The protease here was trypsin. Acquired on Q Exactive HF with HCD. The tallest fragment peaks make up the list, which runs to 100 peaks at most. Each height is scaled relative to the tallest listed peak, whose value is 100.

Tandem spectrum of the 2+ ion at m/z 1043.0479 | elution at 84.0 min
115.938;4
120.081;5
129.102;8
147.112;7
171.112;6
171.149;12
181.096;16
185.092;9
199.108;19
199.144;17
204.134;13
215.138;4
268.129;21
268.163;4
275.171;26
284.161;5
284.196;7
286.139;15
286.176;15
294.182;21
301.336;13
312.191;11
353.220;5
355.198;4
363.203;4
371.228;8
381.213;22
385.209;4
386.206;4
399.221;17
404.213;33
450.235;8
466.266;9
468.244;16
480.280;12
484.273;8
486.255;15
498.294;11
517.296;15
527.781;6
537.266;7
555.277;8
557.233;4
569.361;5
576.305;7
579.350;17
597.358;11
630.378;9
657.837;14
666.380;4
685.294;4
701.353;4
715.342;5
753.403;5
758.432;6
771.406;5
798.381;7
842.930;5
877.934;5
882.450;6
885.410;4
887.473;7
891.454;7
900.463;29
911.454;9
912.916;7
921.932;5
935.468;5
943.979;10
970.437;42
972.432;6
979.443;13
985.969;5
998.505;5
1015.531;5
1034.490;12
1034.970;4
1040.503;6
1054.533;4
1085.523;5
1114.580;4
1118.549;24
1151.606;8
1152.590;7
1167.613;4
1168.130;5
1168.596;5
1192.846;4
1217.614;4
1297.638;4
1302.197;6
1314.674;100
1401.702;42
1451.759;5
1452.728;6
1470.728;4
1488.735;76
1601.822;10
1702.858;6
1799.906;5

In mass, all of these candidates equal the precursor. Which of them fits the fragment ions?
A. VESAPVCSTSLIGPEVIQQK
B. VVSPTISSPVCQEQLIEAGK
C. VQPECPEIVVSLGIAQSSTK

B

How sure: 99%
Peaks accounted for: [(129.102, "y1-H2O"), (147.112, "y1"), (171.112, "internal-PT-CO"), (171.149, "a2"), (181.096, "internal-PT-H2O"), (185.092, "internal-SP"), (199.108, "internal-PT"), (199.144, "b2"), (204.134, "y2"), (215.138, "internal-TI"), (268.129, "internal-SPT-H2O"), (268.163, "b3-H2O"), (275.171, "y3"), (284.161, "internal-VSP"), (286.139, "internal-SPT"), (286.176, "b3"), (294.182, "internal-PTI-H2O"), (312.191, "internal-PTI"), (385.209, "internal-VSPT"), (386.206, "y4-H2O"), (399.221, "internal-SPTI"), (404.213, "y4"), (466.266, "b5-H2O"), (484.273, "b5"), (486.255, "internal-PTISS"), (517.296, "y5"), (569.361, "a6"), (579.350, "b6-H2O"), (597.358, "b6"), (630.378, "y6"), (657.837, "y12++"), (666.380, "b7-H2O"), (685.294, "internal-PVCQEQ"), (701.353, "y13++"), (758.432, "y7"), (842.930, "y16-H2O++"), (887.473, "y8"), (891.454, "y17-H2O++"), (900.463, "y17++"), (935.468, "y18-NH3++"), (943.979, "y18++"), (998.505, "y9-NH3"), (1015.531, "y9"), (1118.549, "y10"), (1217.614, "y11"), (1297.638, "y12-NH3"), (1314.674, "y12"), (1401.702, "y13"), (1470.728, "y14-H2O"), (1488.735, "y14"), (1601.822, "y15"), (1702.858, "y16"), (1799.906, "y17")]